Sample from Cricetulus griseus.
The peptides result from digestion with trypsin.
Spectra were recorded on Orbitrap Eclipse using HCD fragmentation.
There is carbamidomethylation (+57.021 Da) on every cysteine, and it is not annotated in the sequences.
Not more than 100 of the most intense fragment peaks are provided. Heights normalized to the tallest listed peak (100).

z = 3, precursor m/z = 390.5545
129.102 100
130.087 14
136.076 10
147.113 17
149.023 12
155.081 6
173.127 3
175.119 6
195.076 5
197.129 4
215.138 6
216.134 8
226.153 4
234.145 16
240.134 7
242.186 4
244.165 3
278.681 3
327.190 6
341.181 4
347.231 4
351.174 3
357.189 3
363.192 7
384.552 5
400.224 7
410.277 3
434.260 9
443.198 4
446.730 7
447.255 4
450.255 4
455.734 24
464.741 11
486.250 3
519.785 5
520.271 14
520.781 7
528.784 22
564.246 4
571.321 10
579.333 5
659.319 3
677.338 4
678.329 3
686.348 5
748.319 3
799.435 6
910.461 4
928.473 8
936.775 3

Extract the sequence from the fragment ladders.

The neutral mass of the precursor (m/z 390.5545, 3+) is 1168.642 Da.

The y-ion series, read from the C-terminus, with a start of 19.018 (water plus a proton):
y1 147.113: +128.095 = K
y2 234.145: +87.032 = S
y3 347.231: +113.086 = L/I
y4 434.260: +87.029 = S
y5 571.321: +137.061 = H
y6 686.348: +115.027 = D
y7 799.435: +113.087 = L/I
y8 928.473: +129.038 = E
Beyond the last y ion, up to the whole peptide (MH+): 241.18 = possibly K + L/I

Sequence with mass gaps: {241.18}ELDHSLSK. I and L are not distinguished.

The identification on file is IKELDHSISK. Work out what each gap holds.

241.18 = IK (calculated 241.179)
Peptide mass: 1168.645 Da (calculated).

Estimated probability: 99%
Fragment assignments:
129.10,y1-H2O
130.09,y1-NH3
147.11,y1
216.13,y2-H2O
234.15,y2
242.19,b2
347.23,y3
384.55,prec-H2O+++
400.22,y7++
434.26,y4
455.73,y8-H2O++
464.74,y8++
519.79,y9-H2O++
520.27,y9-NH3++
528.78,y9++
571.32,y5
686.35,y6
799.44,y7
910.46,y8-H2O
928.47,y8